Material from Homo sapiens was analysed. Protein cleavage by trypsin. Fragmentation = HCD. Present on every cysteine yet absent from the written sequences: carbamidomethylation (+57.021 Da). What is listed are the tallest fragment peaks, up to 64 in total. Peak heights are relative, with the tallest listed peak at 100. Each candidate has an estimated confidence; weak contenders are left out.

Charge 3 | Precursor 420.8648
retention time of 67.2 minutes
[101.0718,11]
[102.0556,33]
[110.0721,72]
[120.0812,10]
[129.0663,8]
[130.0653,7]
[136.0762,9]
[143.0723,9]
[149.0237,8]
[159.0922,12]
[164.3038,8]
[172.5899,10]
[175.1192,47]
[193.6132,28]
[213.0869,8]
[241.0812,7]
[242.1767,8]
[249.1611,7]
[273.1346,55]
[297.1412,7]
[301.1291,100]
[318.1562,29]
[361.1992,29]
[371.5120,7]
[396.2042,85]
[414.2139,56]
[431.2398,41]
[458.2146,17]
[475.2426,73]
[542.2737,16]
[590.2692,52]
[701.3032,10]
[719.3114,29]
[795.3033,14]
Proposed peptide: HYIQEDNWR
Confidence: very strong, 99%
Mods: none
Elemental formula: C56H77N17O17
Calculated mass: 1259.5683 Da
Backbone bonds with an ion: 7 of 8
From protein: Ubiquitin carboxyl-terminal hydrolase 28 (USP28, Q96RU2)
Stretches of unproven order: H1-Y2
Interpreted peaks:
101.07 → immonium Q
102.06 → immonium E
110.07 → immonium H
136.08 → immonium Y
159.09 → immonium W
172.59 → y2-17^2
175.12 → y1
273.13 → a2
301.13 → b2
361.20 → y2
396.20 → b3-18
414.21 → b3
458.21 → y3-17
475.24 → y3
542.27 → b4
590.27 → y4
701.30 → y5-18
719.31 → y5